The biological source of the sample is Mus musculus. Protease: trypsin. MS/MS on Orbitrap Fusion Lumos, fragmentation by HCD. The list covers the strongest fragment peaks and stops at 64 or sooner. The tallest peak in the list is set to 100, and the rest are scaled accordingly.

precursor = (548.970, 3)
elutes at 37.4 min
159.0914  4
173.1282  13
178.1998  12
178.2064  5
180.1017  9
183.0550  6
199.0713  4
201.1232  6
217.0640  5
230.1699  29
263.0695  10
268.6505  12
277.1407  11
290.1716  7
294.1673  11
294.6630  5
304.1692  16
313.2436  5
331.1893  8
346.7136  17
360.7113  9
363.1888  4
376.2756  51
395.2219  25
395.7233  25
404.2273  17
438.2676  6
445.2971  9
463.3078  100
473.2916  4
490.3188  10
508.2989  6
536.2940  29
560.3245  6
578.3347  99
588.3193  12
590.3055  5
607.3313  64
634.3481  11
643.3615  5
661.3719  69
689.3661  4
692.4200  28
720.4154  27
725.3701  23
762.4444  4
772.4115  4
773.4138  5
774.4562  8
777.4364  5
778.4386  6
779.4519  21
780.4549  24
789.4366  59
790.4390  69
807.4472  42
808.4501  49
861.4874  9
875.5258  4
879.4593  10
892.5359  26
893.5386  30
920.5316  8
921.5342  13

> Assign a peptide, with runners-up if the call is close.
HRLEAISIM[Oxidation]DSK[TMT6plex]
Posterior probability: 99%
Other candidates: -

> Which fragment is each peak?
int. IS-CO 173.1282
int. IS 201.1232
intact tag 230.1699
int. M[Oxidation]D 263.0695
b4++ 268.6505
b2-NH3 277.1407
b2 294.1673
b5++ 304.1692
y4-CH4SO++ 331.1893
b6++ 360.7113
y4++ 363.1888
y1 376.2756
b7-H2O++ 395.2219
b7-H2O++ isotope 395.7233
b7++ 404.2273
y2-H2O 445.2971
y2 463.3078
a4 508.2989
b4 536.2940
y3-H2O 560.3245
y3 578.3347
b5-NH3 590.3055
b5 607.3313
y4-CH4SO 661.3719
a6 692.4200
b6 720.4154
y4 725.3701
y5-CH4SO 774.4562
a7 779.4519
b7-H2O 789.4366
b7 807.4472
y6-CH4SO 861.4874
a8 892.5359
a8 isotope 893.5386
b8 920.5316